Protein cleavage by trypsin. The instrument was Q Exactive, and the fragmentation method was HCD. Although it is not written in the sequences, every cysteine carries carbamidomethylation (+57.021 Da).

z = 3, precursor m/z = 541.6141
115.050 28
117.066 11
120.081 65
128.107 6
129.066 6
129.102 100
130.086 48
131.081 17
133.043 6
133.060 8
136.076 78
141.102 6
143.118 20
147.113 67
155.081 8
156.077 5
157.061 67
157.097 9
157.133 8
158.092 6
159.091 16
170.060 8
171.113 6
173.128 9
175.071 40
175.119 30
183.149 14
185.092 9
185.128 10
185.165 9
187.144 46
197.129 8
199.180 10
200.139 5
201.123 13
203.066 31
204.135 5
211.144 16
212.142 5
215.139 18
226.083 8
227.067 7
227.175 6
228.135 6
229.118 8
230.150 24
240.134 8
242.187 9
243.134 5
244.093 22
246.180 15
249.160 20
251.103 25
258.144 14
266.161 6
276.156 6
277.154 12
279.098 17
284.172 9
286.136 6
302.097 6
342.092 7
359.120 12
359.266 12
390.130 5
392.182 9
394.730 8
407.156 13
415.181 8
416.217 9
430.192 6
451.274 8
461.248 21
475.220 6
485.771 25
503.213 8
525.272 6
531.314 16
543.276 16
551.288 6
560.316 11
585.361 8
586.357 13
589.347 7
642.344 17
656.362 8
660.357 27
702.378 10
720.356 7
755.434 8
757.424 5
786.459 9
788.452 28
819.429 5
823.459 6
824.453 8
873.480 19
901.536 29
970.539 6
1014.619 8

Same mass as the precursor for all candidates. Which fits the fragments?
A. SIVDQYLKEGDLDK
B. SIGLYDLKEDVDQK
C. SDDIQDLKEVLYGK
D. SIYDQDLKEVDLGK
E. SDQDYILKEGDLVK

E, SDQDYILKEGDLVK. Ion types: b and y; matched: 4 for A, 3 for B, 3 for C, 10 for D and 13 for E.

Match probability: 0.99
Ion assignments:
y1-H2O 129.102
imm Y 136.076
y1 147.113
y1-NH3 130.086
a2 175.071
b2 203.066
y8 901.536
y7 788.452
y6 660.357
y6-H2O 642.344
y5 531.314
y2 246.180
internal QDY 407.156
internal DQD 359.120
y3 359.266
y12-NH3++ 702.378
internal DYI 392.182
internal EGDL 415.181
y8++ 451.274
y7++ 394.730
y9 1014.619
y10++ 589.347
internal KEGD 430.192
internal EGD 302.097
y5++ 266.161